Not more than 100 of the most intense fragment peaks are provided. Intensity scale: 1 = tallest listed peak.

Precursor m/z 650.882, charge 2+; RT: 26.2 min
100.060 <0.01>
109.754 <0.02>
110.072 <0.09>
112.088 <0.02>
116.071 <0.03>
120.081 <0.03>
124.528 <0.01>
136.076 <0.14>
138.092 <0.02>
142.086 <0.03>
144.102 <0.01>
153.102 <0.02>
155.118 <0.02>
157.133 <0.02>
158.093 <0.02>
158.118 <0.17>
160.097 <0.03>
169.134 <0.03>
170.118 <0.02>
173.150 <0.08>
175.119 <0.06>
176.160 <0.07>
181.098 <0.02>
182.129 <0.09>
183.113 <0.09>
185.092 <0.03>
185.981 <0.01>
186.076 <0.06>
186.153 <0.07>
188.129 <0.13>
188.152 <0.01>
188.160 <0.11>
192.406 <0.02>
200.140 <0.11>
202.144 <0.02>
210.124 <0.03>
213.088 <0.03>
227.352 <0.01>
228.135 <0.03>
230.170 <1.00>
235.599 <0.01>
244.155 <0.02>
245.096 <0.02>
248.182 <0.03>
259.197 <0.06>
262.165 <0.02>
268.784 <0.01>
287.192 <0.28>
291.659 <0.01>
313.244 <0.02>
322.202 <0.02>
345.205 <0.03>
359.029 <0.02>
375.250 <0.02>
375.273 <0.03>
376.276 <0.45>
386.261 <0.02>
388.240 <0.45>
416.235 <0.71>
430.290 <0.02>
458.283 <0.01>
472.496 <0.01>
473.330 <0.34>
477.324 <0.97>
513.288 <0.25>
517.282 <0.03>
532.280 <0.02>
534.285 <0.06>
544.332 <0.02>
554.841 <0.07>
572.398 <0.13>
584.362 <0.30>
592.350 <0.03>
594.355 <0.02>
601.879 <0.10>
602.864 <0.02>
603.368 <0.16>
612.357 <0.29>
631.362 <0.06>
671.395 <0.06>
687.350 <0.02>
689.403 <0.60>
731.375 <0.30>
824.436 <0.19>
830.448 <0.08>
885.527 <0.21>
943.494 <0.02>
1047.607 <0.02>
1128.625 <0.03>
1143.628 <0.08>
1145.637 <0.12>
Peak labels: 376.276 [y1]; 477.324 [y2]; 592.350 [y3]; 689.403 [y4]; 345.205 [y4(2+)]; 885.527 [y6]; 287.192 [b1]; 416.235 [b2]; 513.288 [b3]; 612.357 [b4]; 824.436 [b6]; 671.395 [y4-18]; 259.197 [a1]; 388.240 [a2]; 584.362 [a4]; 185.092 [internal PD-28]; 213.088 [internal PD]; 230.170 [whole tag]
Proposed peptide: [+229.1629]-GEPVPDTK[+229.1629]
Conf.: confident
Modified residues: a TMT 6/10/11-plex tag on the N-terminus and a TMT 6/10/11-plex tag on K8
Theoretical neutral mass: 1299.7440 Da
Share of listed intensity explained: 61%
Bond coverage: 7 of 7
Protein's organism: Mus musculus
Specificity: one end was not made by the enzyme
Order taken from the database: none

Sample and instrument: The sample was obtained from Mus musculus. Sample details: strain: C57BL/6 background; material: tibialis anterior muscle; health: mixed: healthy and Duchenne muscular dystrophy models; time: 80 weeks of age; multiplexed genotypes: wild type, mdx, mdx52 (3 mice each); fraction: IEF fraction 38. The protein sample was treated with trypsin for digestion. Spectra from Q Exactive, fragmentation method HCD.